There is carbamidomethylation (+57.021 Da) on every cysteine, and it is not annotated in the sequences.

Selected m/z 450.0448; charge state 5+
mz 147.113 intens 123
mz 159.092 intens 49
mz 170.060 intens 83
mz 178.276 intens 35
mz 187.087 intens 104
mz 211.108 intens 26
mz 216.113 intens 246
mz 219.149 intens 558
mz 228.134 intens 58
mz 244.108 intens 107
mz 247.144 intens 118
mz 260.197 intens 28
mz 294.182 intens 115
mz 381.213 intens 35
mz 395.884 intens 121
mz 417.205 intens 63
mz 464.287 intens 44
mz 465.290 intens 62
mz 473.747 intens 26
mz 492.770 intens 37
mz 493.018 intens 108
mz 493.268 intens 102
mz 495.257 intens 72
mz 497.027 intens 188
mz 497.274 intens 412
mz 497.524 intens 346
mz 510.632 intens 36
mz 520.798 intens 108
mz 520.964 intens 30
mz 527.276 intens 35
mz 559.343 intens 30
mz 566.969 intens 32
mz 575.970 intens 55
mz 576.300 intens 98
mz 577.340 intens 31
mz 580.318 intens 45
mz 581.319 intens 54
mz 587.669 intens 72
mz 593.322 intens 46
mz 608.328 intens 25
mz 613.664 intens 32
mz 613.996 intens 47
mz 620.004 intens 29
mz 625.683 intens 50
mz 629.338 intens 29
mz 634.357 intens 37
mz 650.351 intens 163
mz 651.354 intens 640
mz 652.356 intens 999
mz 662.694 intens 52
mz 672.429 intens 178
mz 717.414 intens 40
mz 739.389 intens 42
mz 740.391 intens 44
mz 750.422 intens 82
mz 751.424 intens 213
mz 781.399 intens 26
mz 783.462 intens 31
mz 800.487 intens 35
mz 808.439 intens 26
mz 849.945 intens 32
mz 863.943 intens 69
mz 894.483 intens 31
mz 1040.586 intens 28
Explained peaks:
ion	m/z
y1	147.113
immonium W	159.092
a2	216.113
b2	244.108
y2	260.197
y8(2+)	520.798
y12(3+)	520.964
y9(2+)	577.340
y14(3+)	587.669
y15(3+)	625.683
y10(2+)	634.357
y8	1040.586
Likeliest peptide: GWQNSIRHNLSLNRYFIK (probable)
Chemical formula: C102H156N32O26
Theoretical neutral mass: 2245.1869 Da
Precursor error: +0.3 ppm
Neutral mass: 2245.188 Da
Residues the ladder does not order: G1-W2, S5-I6, R7-H8, S11-F16

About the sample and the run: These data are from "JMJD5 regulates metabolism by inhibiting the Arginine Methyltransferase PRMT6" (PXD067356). Organisms in this study: Homo sapiens and Mus musculus. Experimental condition: genotype: JMJD5 catalytically dead mutant. Proteolysis was carried out with trypsin. MS2 spectra: HCD, acquired on Orbitrap Fusion Lumos.